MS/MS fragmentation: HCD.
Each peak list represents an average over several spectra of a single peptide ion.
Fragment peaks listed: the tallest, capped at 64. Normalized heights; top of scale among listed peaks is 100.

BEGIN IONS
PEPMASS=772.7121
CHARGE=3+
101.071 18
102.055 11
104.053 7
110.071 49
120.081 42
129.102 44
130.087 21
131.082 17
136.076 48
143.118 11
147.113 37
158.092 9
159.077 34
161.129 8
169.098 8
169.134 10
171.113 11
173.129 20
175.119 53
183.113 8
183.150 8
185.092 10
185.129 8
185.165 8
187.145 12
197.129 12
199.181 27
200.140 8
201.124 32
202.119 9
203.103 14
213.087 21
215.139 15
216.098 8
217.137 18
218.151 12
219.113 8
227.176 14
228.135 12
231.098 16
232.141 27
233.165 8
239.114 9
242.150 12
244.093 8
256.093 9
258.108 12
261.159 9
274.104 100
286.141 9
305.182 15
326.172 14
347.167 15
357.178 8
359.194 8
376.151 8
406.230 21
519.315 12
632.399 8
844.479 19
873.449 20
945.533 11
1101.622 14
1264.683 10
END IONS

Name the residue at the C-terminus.
It is lysine (K).

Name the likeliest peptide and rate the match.
TGDLFAYM(+15.99)HYGVTPDILTSAK
P(correct): 99%

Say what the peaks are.
104.053,M immonium
110.071,H immonium
120.081,F immonium
129.102,y1-H2O
130.087,y1-NH3
131.082,a2
136.076,Y immonium
147.113,y1
159.077,b2
185.092,int PD-CO
187.145,int LT-CO
197.129,int LT-H2O
199.181,int IL-CO
200.140,y2-H2O
201.124,y2-NH3
213.087,int PD
215.139,int LT
218.151,y2
219.113,int FA
227.176,int IL
233.165,int LF-CO
256.093,b3-H2O
261.159,int LF
274.104,b3
286.141,int GDL
305.182,y3
326.172,int PDI
406.230,y4
519.315,y5
632.399,y6
844.479,y8
945.533,y9
1101.622,y11
1264.683,y12